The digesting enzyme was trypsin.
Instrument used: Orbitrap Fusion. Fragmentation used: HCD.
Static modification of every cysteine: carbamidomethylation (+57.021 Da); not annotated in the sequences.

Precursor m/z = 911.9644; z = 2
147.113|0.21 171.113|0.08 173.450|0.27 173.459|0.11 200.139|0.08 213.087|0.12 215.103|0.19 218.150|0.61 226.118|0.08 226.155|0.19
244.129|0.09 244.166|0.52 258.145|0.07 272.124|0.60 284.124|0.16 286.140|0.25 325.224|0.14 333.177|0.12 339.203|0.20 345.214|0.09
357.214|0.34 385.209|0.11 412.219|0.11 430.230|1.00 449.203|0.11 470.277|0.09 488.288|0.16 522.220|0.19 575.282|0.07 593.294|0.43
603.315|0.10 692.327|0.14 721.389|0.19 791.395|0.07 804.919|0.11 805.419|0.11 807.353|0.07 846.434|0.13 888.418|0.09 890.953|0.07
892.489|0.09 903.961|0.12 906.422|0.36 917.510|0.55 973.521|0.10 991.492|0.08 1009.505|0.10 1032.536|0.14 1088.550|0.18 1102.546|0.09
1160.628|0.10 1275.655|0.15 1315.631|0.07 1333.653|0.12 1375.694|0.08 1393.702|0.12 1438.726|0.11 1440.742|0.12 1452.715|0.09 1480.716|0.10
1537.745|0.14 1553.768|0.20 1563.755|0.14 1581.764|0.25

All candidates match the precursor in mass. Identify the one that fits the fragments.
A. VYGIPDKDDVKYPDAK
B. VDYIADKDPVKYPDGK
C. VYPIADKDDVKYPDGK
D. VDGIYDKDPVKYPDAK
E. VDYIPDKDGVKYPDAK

D, which is VDGIYDKDPVKYPDAK. Ion types: b and y; matched: 8 for A, 4 for B, 1 for C, 19 for D and 10 for E.

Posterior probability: 99%
Fragment assignments: [(147.113, "y(1)"), (171.113, "int GI"), (200.139, "y(2)-H2O"), (213.087, "int DP"), (215.103, "b(2)"), (218.150, "y(2)"), (244.129, "a(3)"), (272.124, "b(3)"), (284.124, "int PDA"), (286.140, "int DGI"), (325.224, "int PVK"), (333.177, "y(3)"), (357.214, "a(4)"), (385.209, "b(4)"), (412.219, "y(4)-H2O"), (430.230, "y(4)"), (449.203, "int DGIY"), (488.288, "int PVKY"), (522.220, "int YDKD"), (575.282, "y(5)-H2O"), (593.294, "y(5)"), (721.389, "y(6)"), (791.395, "b(7)"), (804.919, "y(14)^2"), (805.419, "y(14)^2 isotope"), (888.418, "b(8)-H2O"), (906.422, "b(8)"), (917.510, "y(8)"), (1032.536, "y(9)"), (1102.546, "b(10)"), (1160.628, "y(10)"), (1275.655, "y(11)"), (1375.694, "b(12)-H2O"), (1393.702, "b(12)"), (1438.726, "y(12)")]